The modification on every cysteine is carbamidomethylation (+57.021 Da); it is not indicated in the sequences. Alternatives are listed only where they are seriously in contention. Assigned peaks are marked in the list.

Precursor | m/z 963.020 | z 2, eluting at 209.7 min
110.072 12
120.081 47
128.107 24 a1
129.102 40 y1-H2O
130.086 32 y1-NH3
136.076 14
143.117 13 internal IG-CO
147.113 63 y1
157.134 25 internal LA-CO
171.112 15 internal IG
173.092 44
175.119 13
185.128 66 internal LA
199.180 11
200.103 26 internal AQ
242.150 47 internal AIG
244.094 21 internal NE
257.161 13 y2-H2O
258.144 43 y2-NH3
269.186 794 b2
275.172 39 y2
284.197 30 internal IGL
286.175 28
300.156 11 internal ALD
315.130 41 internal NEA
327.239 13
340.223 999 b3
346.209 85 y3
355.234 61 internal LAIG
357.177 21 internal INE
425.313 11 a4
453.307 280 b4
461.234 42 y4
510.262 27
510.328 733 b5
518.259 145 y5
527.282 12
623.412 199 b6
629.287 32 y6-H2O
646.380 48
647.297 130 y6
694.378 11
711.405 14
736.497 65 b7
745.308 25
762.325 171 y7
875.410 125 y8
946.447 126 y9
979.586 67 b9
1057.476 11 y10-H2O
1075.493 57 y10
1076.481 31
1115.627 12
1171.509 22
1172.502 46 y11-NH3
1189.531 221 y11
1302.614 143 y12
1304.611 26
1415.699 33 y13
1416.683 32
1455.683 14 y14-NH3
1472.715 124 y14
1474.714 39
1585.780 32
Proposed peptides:
1) [Acetyl]-ILAIGLINEALDEGDAQK, confident
Modified residues: acetylation on the N-terminus; Formula: C84H141N21O30; Calculated mass: 1924.0153 Da; Explained intensity: 91%; Taxon: Homo sapiens; Order not fixed by the main ion series: I1-L2

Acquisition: The sample analysed here came from Homo sapiens. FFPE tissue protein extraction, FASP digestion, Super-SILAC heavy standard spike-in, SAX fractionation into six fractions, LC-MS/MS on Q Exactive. Proteins were subjected to digestion with trypsin. Fragmentation = HCD.